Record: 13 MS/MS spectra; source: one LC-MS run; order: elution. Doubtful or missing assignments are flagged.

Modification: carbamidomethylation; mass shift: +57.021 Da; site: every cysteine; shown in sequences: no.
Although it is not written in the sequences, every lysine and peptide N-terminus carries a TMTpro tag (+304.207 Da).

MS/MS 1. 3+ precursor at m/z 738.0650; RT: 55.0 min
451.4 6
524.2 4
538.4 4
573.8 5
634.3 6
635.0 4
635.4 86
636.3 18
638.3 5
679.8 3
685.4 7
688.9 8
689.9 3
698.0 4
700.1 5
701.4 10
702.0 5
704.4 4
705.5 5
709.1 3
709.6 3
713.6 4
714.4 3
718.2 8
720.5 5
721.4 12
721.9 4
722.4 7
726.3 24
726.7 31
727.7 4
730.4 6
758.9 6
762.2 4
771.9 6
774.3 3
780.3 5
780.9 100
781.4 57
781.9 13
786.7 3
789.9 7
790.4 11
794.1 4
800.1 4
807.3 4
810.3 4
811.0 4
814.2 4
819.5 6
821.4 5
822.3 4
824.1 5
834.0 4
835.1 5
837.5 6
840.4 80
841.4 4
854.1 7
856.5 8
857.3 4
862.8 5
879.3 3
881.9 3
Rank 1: unidentified
Measured neutral mass: 2211.173 Da

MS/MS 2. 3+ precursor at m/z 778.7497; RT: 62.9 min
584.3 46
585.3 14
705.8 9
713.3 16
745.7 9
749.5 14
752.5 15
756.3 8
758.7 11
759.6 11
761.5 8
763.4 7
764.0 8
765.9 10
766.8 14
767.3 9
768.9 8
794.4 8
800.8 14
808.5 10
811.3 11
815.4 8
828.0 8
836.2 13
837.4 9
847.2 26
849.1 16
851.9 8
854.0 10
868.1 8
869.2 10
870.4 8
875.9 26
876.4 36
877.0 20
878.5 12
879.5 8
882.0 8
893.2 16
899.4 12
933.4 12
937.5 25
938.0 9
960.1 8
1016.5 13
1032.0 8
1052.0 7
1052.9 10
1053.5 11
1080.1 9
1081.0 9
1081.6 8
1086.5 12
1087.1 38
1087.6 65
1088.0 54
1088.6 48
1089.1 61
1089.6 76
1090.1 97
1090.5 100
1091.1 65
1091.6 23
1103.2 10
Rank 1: NMYWYQQKPGSAPR
Est. probability: 0.55
Measured neutral mass: 2333.227 Da
Matched peaks: {"y6": 584.3, "y6 iso1": 585.3, "b3": 713.3, "b8^2": 876.4, "y12^2": 893.2, "b4": 899.4, "y7": 1016.5, "b12^2": 1032.0}

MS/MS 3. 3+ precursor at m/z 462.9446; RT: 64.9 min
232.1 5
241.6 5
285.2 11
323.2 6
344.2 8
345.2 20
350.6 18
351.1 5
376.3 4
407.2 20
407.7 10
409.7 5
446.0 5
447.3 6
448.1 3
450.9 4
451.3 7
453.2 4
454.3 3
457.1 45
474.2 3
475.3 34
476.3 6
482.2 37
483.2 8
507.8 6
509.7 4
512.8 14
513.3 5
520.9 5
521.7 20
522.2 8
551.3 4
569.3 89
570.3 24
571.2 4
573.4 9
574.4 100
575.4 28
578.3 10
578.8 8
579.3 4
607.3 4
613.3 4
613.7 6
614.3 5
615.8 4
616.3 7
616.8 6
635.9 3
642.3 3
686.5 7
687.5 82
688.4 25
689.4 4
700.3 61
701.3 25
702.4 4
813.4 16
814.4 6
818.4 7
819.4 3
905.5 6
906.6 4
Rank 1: AVVLMSHLGR
Est. probability: 0.90
Modifications: only the fixed ones
Measured neutral mass: 1385.812 Da
Matched peaks: {"y2": 232.1, "y5^2": 285.2, "b4^2": 344.2, "y3": 345.2, "y6^2": 350.6, "b1": 376.3, "y7^2": 407.2, "b5^2": 409.7, "a2": 447.3, "b6^2": 453.2, "b2": 475.3, "b2 iso1": 476.3, "y4": 482.2, "y4 iso1": 483.2, "b7-18^2": 512.8, "b7^2": 521.7, "y5-18": 551.3, "y5": 569.3, "y5 iso1": 570.3, "b3": 574.4, "b3 iso1": 575.4, "b8^2": 578.3, "b4": 687.5, "b4 iso1": 688.4, "y6": 700.3, "y6 iso1": 701.3, "y7": 813.4, "y7 iso1": 814.4, "b5": 818.4, "b5 iso1": 819.4, "b6": 905.5, "b6 iso1": 906.6}

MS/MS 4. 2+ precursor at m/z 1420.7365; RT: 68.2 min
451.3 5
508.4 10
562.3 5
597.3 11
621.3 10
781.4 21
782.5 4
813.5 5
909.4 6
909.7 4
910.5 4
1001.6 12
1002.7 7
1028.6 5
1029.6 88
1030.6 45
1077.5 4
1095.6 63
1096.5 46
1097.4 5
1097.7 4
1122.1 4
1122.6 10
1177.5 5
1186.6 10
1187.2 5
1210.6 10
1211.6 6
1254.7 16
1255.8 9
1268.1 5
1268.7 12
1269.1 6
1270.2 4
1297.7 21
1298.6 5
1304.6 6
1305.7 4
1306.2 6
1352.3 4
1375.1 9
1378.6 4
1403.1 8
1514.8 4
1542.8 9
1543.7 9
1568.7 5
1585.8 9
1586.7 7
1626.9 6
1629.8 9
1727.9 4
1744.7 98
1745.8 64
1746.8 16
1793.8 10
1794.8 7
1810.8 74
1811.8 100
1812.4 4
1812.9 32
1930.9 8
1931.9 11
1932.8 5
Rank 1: none found
Measured neutral mass: 2839.458 Da

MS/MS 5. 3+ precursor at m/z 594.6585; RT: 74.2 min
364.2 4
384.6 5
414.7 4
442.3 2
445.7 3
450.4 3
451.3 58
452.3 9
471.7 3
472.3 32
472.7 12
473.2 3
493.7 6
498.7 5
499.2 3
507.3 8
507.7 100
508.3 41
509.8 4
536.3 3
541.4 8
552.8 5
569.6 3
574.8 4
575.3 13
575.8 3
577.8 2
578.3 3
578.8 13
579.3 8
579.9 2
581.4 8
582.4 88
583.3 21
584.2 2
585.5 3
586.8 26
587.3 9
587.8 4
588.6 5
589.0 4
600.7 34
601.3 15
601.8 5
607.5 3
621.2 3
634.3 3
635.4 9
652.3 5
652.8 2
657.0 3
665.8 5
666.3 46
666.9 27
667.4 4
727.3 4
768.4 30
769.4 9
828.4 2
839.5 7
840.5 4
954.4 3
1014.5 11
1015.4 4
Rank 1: M(ox)SIYQAMWK
Est. probability: 0.45
Alternative assignments: M(ox)SIYQAWMK (confidence 0.10)
The order of two neighbouring residues is in doubt.
Measured neutral mass: 1780.954 Da
Matched peaks, assuming the first: {"y1": 451.3, "b5^2": 472.3, "b6^2": 507.7, "b3-18": 634.3, "b3": 652.3, "b8^2 or y8^2": 666.3, "y3": 768.4, "y3 iso1": 769.4, "y4": 839.5, "y4 iso1": 840.5, "b6": 1014.5, "b6 iso1": 1015.4}

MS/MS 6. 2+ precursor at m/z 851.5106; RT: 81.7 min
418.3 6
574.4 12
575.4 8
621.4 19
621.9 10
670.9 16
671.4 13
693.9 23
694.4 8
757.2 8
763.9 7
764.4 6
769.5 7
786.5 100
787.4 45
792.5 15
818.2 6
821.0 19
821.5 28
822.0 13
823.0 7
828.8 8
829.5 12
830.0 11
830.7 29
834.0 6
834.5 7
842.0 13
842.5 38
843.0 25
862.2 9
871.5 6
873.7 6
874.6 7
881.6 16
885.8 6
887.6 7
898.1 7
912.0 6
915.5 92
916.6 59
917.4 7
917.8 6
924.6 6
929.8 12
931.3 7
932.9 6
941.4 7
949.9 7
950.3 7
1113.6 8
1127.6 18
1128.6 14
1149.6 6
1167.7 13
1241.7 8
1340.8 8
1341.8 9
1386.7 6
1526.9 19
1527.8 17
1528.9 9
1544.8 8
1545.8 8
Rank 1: no reliable match
Measured neutral mass: 1701.007 Da

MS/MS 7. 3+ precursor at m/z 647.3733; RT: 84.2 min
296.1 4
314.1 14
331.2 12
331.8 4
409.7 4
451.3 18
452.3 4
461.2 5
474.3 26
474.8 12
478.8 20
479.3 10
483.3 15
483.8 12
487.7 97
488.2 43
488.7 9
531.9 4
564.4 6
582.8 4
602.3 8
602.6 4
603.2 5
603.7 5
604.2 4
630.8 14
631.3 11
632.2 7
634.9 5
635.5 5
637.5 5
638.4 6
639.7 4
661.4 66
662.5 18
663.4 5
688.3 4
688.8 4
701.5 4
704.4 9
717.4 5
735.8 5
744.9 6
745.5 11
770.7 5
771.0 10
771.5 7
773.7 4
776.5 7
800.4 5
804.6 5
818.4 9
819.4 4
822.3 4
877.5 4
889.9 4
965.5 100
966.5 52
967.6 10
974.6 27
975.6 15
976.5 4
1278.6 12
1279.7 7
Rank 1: no peptide assigned
Measured neutral mass: 1939.098 Da

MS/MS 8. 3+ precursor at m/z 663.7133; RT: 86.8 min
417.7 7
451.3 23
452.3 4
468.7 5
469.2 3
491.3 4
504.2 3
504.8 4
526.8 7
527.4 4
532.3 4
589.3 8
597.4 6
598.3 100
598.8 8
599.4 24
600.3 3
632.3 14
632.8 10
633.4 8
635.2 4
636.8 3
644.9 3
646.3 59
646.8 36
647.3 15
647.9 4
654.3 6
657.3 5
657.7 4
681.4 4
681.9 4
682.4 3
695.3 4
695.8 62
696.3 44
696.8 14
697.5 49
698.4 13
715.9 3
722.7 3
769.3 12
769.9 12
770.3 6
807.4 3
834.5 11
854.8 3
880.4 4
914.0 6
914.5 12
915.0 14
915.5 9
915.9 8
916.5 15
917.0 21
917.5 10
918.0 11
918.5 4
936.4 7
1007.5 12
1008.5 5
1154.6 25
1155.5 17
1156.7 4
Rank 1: no peptide assigned
Measured neutral mass: 1988.118 Da

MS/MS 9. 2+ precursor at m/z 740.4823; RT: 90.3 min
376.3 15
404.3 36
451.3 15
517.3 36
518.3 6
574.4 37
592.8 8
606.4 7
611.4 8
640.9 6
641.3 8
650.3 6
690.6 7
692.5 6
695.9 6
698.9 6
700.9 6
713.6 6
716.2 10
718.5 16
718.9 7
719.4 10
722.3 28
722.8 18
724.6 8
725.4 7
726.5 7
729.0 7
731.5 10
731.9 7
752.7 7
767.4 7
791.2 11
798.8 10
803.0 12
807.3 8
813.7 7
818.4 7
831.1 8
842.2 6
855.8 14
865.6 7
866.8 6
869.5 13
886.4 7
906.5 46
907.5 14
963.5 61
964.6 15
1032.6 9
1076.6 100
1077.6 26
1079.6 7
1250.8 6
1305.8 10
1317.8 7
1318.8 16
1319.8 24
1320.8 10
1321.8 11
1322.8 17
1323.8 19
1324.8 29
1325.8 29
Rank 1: VLGPPTPLILR
Est. probability: 0.80
Measured neutral mass: 1478.950 Da
Matched peaks: {"a1": 376.3, "b1": 404.3, "b2": 517.3, "b2 iso1": 518.3, "b3": 574.4, "y5": 611.4, "precursor-18^2": 731.5, "b6": 869.5, "y8": 906.5, "y8 iso1": 907.5, "y9": 963.5, "y9 iso1": 964.6, "y10": 1076.6, "y10 iso1": 1077.6, "b8": 1079.6, "b10": 1305.8}

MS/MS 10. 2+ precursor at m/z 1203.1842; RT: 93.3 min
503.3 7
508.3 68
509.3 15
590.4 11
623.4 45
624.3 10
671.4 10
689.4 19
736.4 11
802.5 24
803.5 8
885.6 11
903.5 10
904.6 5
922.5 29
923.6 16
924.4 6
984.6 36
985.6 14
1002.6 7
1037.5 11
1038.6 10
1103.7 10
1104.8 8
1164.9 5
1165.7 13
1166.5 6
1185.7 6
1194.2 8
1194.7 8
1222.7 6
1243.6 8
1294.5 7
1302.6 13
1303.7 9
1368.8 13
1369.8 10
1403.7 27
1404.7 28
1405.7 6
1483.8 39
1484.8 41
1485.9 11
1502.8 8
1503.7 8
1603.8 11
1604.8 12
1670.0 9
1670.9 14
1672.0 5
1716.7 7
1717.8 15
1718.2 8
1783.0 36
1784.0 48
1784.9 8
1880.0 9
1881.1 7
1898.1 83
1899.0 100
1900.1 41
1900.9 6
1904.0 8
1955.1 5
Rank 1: no reliable match
Measured neutral mass: 2404.354 Da

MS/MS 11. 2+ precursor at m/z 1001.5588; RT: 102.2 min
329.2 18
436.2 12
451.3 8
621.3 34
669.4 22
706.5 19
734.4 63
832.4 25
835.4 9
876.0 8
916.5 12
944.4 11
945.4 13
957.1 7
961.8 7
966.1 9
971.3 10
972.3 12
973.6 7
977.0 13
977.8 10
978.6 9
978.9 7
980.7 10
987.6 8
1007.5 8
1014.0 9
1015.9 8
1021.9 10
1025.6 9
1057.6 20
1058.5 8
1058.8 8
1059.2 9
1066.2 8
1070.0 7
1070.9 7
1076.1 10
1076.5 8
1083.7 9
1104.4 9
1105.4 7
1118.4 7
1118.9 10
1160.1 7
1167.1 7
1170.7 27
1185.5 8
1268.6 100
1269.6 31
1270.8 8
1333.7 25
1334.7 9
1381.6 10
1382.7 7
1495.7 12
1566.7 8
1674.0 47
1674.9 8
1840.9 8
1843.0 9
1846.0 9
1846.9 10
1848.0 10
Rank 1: none found
Measured neutral mass: 2001.103 Da

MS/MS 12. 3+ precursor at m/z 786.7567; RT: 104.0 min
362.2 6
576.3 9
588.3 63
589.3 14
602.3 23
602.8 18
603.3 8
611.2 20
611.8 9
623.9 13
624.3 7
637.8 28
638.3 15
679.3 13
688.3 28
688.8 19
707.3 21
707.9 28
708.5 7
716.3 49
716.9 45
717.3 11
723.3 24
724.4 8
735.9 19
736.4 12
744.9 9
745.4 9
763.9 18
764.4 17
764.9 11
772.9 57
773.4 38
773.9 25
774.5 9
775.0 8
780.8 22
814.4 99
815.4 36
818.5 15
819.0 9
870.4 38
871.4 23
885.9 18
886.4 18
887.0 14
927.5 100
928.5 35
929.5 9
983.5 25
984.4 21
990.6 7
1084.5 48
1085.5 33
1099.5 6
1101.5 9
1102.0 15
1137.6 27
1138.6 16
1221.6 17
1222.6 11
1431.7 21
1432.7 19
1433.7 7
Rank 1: none found
Measured neutral mass: 2357.248 Da

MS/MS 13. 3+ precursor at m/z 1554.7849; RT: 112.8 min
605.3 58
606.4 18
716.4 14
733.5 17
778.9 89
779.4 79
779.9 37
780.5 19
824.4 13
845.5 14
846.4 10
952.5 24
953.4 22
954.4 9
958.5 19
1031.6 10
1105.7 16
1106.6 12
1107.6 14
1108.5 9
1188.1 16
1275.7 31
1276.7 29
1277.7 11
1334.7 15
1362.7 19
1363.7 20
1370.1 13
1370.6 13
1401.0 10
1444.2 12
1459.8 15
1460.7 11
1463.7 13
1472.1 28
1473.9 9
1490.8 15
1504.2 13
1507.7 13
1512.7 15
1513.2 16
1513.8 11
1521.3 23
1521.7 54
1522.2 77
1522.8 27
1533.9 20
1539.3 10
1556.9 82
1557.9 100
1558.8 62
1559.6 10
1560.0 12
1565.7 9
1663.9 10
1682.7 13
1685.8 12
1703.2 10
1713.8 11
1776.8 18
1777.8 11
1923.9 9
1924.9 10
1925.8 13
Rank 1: not identified
Measured neutral mass: 4661.333 Da

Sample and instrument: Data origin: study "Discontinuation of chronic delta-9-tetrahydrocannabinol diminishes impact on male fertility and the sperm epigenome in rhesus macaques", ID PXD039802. Sample: Macaca mulatta. Experimental condition: run type: fraction series; material: seminal fluid; mixed conditions: pre-THC, moderate THC, heavy THC and post-discontinuation samples plus pooled reference. The proteins had been digested by trypsin. The instrument was Orbitrap Fusion. Expect fragment mass errors of up to 0.5 m/z.